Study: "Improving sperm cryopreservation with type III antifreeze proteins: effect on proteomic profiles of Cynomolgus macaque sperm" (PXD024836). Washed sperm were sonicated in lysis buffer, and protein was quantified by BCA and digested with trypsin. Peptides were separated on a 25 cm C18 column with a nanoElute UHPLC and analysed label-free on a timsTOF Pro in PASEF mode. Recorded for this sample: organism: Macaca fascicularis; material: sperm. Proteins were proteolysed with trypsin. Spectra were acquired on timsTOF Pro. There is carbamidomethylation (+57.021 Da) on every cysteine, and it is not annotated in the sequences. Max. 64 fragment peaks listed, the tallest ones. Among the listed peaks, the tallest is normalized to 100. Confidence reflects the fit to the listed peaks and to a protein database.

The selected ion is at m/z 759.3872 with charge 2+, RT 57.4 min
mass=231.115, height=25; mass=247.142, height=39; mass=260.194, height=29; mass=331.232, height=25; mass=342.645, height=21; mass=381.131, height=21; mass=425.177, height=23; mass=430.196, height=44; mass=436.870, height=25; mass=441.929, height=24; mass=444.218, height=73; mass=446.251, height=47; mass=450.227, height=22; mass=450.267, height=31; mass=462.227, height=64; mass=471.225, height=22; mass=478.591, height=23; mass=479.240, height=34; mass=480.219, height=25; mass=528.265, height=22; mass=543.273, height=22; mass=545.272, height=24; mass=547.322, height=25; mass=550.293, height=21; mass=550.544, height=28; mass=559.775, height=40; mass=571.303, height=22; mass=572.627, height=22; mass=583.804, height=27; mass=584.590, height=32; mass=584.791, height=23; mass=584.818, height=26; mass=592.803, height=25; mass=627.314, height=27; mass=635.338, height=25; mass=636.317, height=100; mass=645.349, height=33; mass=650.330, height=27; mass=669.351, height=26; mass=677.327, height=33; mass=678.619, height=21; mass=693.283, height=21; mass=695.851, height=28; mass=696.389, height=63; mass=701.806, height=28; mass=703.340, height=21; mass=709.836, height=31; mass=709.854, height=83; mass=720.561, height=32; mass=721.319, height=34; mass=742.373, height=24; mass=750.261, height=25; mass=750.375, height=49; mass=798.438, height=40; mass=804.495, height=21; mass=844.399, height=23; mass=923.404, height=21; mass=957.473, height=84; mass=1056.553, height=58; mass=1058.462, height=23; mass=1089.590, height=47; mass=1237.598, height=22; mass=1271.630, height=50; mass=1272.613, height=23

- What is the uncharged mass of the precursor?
  From (m/z − 1.00728) × 2 we get 1516.760 Da.

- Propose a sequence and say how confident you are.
  - VFSQVCTHLDALK (secure)

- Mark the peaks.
  260.194 [y2]; 331.232 [y3]; 957.473 [y8]; 479.240 [y8^2]; 592.803 [y10^2]; 1271.630 [y11]; 636.317 [y11^2]; 709.854 [y12^2]; 247.142 [b2]; 462.227 [b4]; 480.219 [b8^2]; 627.314 [y11-18^2]; 444.218 [b4-18]; 677.327 [b12-18^2]; 750.375 [p-18^2]

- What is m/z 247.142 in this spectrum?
  The peak at m/z 247.142 comes from b2, that is, the first 2 residues (VF), charge 1+.

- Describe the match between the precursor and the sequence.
  theoretical_mz=759.3927; error=-7.2 ppm.

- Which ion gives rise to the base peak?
  The peak at m/z 636.317 belongs to y11^2, i.e. the last 11 residues (SQVCTHLDALK), charge 2+.